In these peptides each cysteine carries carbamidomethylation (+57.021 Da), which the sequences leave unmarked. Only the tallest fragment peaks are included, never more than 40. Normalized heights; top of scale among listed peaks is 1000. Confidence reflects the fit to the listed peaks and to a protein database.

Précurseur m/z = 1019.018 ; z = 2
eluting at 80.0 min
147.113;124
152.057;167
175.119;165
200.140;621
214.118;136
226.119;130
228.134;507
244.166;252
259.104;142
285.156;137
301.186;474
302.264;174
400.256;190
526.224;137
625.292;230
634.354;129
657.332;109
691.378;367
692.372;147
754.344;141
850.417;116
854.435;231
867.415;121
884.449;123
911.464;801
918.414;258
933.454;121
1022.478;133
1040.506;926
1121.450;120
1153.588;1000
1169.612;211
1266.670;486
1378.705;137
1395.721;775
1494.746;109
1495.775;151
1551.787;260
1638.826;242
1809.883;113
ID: NLGNSGVEIIEGYGSFVGPK
Estimated probability: 0.99
Calculated monoisotopic mass: 2036.0215 Da; Matched intensity: 79%; Cleavages seen: 16 of 19; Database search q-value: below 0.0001; Protein: Glutathione reductase (Esi_0119_0001, D7FI97); Residues: 161-180; Organism: Ectocarpus siliculosus; Measured neutral mass: 2036.021 Da; Order taken from the database: N1-L2, G6-V7, S15-F16
Peak annotations: y1 147.113, a2 200.140, b2 228.134, y2 244.166, internal GNS 259.104, b3 285.156, y3 301.186, y4 400.256, b6-NH3 526.224, b7-NH3 625.292, y6 634.354, y7 691.378, b8-NH3 754.344, y8 854.435, b9-NH3 867.415, b9 884.449, y9 911.464, y10 1040.506, y11 1153.588, y12 1266.670, y13-NH3 1378.705, y13 1395.721, y15 1551.787, y16 1638.826, y18 1809.883

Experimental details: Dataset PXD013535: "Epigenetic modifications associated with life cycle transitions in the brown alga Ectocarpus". In terms of species, the sample is from Ectocarpus siliculosus. Sample conditions: strain: Ec32; material: histones from isolated nuclei; extract: acid-extracted histones, SDS-PAGE gel band, protease digest. The proteins underwent trypsin digestion. Fragmentation by HCD; spectra measured on Q Exactive HF-X.